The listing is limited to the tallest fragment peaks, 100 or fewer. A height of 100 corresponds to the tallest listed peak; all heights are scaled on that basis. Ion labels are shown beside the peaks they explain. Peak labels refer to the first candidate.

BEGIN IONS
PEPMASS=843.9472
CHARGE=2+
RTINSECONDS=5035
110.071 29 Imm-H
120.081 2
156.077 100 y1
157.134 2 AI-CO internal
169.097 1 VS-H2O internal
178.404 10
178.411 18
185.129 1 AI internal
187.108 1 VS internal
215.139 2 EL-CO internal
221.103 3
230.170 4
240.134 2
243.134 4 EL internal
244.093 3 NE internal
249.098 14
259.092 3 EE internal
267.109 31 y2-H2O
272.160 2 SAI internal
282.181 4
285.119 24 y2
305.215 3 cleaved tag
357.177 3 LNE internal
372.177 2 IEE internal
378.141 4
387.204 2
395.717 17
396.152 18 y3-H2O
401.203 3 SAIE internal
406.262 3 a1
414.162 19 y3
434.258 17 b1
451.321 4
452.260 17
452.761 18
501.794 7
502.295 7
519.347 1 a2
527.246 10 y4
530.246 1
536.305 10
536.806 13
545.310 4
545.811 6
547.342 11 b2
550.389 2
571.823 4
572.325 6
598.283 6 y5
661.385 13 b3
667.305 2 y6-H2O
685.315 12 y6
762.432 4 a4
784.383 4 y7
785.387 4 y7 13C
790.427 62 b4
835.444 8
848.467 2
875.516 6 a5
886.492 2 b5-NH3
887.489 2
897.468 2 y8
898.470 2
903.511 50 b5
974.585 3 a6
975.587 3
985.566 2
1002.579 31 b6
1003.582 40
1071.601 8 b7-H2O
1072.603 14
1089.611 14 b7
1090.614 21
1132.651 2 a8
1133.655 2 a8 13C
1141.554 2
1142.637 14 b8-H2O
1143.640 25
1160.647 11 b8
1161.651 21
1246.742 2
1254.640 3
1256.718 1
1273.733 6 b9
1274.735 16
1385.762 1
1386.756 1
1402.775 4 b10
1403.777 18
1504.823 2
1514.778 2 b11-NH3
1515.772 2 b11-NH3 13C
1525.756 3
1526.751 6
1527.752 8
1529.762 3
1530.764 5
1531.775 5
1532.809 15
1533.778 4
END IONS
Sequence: [+304.2071]-ELNELVSAIEEH
Chance of being right: 99%
Could also be: none found
Molecular formula: C67[13C]7H120N16[15N]2O26 | Theoretical neutral mass: 1685.8797 Da | Mass error: +0.1 ppm | Explained intensity: 57% | Bond coverage: 11 of 11 | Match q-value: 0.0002 | From protein: Phosphopentomutase (PGM2, Q96G03) | Location: 587-598 | Species: Homo sapiens | Neutral mass: 1685.880 Da

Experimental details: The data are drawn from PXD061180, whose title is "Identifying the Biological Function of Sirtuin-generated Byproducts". The analysed material came from Homo sapiens. Recorded for this sample: strain: HCT116; material: cell lysate; extract: soluble fraction after 48-58 °C heat gradient; multiplexed treatments: water control, O-acetyl-ADP-ribose, ADP-ribose, nicotinamide, NAD, AMP (1 mM each). Proteins were digested with trypsin. Note that the data were acquired on Orbitrap Fusion Lumos with HCD fragmentation.